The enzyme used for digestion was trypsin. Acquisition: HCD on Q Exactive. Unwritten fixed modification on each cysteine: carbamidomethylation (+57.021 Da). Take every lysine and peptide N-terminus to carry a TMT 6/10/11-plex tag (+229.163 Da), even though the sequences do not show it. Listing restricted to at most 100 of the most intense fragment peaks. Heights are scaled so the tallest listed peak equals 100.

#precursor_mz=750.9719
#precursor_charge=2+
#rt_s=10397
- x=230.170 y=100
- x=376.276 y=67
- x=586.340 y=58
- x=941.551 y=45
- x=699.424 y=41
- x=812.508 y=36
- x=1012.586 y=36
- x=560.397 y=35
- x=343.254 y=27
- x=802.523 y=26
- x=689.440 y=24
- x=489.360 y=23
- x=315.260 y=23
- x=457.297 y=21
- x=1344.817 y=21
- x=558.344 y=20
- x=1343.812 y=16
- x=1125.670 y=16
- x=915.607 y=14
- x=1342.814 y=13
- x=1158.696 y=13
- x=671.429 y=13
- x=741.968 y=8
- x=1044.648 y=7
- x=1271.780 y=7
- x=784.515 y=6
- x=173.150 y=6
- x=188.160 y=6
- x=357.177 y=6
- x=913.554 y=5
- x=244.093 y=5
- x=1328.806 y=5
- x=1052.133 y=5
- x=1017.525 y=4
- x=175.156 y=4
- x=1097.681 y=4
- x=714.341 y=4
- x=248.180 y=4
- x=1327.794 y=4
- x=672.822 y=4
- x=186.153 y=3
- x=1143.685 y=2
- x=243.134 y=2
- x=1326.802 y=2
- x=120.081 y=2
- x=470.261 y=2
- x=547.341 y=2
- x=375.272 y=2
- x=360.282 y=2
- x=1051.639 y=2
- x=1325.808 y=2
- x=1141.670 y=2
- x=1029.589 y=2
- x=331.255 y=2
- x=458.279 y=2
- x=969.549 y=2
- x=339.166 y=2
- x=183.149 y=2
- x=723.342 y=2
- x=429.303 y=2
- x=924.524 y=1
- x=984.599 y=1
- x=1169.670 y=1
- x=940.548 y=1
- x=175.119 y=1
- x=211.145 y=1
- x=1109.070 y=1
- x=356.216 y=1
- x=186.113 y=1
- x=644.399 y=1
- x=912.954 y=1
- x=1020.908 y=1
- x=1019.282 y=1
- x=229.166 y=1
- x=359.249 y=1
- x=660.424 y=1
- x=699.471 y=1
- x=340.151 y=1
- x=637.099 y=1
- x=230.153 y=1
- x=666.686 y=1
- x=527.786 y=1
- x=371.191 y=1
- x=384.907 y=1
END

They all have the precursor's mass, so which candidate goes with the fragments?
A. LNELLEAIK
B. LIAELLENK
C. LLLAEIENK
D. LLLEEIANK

A fits best. Tally of matched b and y ions: 16 for A, 4 for B, 4 for C and 4 for D.

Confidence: almost certain, 99%
Explained peaks: 230.170 (whole tag) | 376.276 (y_1) | 586.340 (b_3) | 941.551 (b_6) | 699.424 (b_4) | 812.508 (b_5) | 1012.586 (b_7) | 560.397 (y_3) | 343.254 (b_1) | 802.523 (y_5) | 689.440 (y_4) | 489.360 (y_2) | 315.260 (a_1) | 457.297 (b_2) | 558.344 (a_3) | 1125.670 (b_8) | 915.607 (y_6) | 1158.696 (y_8) | 671.429 (y_4-H2O) | 741.968 (precursor-H2O^2) | 1044.648 (y_7) | 784.515 (y_5-H2O) | 357.177 (NEL internal) | 913.554 (a_6) | 244.093 (NE internal) | 1097.681 (a_8) | 243.134 (EL internal) | 470.261 (NELL internal) | 1141.670 (y_8-NH3) | 339.166 (NEL-H2O internal) | 429.303 (a_2) | 924.524 (b_6-NH3) | 984.599 (a_7) | 356.216 (ELL internal) | 359.249 (y_1-NH3)